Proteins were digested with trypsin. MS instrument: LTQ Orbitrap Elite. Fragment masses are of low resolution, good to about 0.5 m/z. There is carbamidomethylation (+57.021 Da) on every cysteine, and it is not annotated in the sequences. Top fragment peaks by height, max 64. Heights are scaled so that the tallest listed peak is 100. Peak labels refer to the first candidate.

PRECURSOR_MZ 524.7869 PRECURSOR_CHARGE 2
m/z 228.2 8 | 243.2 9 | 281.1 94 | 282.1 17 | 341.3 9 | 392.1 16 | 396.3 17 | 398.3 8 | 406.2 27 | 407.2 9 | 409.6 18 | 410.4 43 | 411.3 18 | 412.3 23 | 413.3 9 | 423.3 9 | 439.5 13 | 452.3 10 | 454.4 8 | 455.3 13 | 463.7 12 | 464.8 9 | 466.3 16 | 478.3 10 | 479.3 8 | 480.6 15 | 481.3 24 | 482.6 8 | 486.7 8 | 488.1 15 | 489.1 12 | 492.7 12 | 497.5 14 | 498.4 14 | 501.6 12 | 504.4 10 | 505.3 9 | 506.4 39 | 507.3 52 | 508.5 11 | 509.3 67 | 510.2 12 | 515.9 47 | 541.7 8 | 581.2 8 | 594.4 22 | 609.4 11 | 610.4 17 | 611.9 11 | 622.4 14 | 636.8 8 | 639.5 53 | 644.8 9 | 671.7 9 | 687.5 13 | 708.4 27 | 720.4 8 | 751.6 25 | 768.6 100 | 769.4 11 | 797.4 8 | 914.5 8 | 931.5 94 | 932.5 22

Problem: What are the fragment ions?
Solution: y2 +YV at 281.1; y3 +E at 410.4; y5 +AL at 594.4; y7 +GG at 708.4; b2 +IN at 228.2; b3 +I at 341.3; b4 +G at 398.3; b5 +G at 455.3; b7 +AL at 639.5; b8 +E at 768.6; b9 +Y at 931.5; b6-17 at 509.3; b7-17 at 622.4; b9-17 at 914.5; prec-18^2+ at 515.9; b6-17 isotope at 510.2; b8 isotope at 769.4; b9 isotope at 932.5

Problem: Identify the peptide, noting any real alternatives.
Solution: INIGGALEYV - firm, 99%